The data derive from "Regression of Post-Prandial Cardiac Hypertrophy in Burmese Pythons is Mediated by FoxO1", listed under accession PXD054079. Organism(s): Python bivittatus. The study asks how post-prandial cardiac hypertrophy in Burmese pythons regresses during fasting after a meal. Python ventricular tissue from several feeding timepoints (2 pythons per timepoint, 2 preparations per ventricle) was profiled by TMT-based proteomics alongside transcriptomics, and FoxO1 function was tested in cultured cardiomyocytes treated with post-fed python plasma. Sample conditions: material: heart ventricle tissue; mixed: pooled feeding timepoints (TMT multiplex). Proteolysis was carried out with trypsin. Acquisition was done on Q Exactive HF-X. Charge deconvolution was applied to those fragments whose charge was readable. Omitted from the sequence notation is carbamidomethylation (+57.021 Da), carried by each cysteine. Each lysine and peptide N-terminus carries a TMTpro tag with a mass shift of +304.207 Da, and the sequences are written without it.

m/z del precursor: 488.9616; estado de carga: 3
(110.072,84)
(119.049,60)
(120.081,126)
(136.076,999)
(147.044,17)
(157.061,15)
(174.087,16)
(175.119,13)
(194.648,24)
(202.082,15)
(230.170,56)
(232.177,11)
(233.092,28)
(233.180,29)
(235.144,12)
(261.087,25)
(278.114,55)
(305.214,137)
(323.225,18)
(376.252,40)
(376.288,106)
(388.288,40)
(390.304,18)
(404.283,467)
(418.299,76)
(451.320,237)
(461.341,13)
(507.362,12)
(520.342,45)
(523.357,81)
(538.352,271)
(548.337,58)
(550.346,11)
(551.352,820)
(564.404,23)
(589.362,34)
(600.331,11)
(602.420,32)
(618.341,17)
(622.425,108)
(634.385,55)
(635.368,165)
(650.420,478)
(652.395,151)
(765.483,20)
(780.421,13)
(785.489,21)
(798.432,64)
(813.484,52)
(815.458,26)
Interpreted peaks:
m/z 120.081: Imm-F
m/z 136.076: Imm-Y
m/z 174.087: internal-NS-CO
m/z 202.082: internal-NS
m/z 278.114: internal-YN
m/z 305.214: intact tag
m/z 376.288: a(1)
m/z 404.283: b(1)
m/z 451.320: y(1)
m/z 520.342: y(2)-H2O
m/z 523.357: a(2)
m/z 538.352: y(2)
m/z 551.352: b(2)
m/z 622.425: a(3)
m/z 634.385: y(3)-H2O
m/z 635.368: y(3)-NH3
m/z 650.420: b(3)
m/z 652.395: y(3)
m/z 785.489: a(4)
m/z 798.432: y(4)-NH3
m/z 813.484: b(4)
m/z 815.458: y(4)
Best match: VFVYNSK
Posterior probability: 99%
Mods: only the fixed ones
Molecular formula: C57[13C]14H111N11[15N]4O17
Mass error: -0.3 ppm
Explained intensity: 85%
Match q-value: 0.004